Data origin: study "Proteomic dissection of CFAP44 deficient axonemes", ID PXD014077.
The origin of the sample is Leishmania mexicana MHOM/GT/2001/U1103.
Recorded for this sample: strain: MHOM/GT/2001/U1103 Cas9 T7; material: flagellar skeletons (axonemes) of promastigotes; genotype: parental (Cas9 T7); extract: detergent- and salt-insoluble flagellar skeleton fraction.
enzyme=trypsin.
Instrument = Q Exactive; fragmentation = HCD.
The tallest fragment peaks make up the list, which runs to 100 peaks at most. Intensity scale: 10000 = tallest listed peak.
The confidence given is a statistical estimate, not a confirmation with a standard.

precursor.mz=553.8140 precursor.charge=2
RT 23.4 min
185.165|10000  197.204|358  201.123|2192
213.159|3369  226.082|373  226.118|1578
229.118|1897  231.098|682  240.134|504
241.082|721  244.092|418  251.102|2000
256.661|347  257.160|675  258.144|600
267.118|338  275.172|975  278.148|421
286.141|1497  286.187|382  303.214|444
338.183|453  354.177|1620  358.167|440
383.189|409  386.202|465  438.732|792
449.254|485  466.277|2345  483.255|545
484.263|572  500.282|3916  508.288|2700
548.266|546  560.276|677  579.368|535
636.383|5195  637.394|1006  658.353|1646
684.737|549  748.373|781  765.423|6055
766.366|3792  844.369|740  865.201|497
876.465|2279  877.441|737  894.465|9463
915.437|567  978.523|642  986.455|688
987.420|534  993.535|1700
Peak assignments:
m/z 185.17: a2
m/z 201.12: internal-VE-CO
m/z 213.16: b2
m/z 229.12: internal-VE
m/z 286.19: y2-NH3
m/z 303.21: y2
m/z 438.73: y7-H2O²⁺
m/z 449.25: y3-NH3
m/z 466.28: y3
m/z 636.38: y5
m/z 765.42: y6
m/z 877.44: y7-NH3
m/z 894.47: y7
m/z 993.54: y8
Shortlist:
1. LVEEGIYRK (prob. 99%)
Molecular formula: C50H83N13O15 | Calculated mass: 1105.6132 Da | Bonds covered: 6 of 8 | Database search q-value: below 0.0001 | Protein: C2 domain-containing protein (LMXM_14_1440, E9APZ2)